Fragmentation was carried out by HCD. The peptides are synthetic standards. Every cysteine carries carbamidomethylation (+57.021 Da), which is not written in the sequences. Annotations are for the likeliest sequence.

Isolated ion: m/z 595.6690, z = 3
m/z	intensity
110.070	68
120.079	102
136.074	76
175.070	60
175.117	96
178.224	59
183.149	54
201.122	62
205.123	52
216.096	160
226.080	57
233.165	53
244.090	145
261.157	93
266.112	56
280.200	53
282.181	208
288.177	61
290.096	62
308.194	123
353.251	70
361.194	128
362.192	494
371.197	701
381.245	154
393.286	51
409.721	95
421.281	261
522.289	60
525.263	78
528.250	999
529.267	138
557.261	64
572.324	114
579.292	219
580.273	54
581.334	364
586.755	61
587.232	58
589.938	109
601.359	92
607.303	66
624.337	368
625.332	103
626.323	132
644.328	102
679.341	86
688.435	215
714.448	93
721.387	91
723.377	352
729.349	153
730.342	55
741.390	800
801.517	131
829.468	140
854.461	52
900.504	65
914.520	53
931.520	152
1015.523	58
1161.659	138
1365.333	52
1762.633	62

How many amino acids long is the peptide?
Residue count: 17.

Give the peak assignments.
  175.117 y1
  644.328 y6
  741.390 y7
  371.197 y7^2+
  854.461 y8
  1161.659 y11
  581.334 y11^2+
  244.090 b2
  525.263 b5
  624.337 b6
  721.387 b7
  931.520 b9
  529.267 y5-H2O
  626.323 y6-H2O
  723.377 y7-H2O
  362.192 y7-H2O^2+
  572.324 y11-H2O^2+
  226.080 b2-H2O
  607.303 b6-NH3
  216.096 a2
  282.181 internal-PAL
  308.194 internal-PPI
  381.245 internal-PALV
  421.281 internal-PPIL

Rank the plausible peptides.
NEPALVPPILPPTAAER
Estimated confidence: 99%

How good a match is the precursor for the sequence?
Error +1.1 ppm vs. calculated m/z 595.6684.

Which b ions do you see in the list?
b2, b5, b6, b7 and b9.

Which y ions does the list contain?
y1, y6, y7, y8 and y11.

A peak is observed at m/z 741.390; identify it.
At m/z 741.390: y7, corresponding to the last 7 residues (PPTAAER), charge 1+.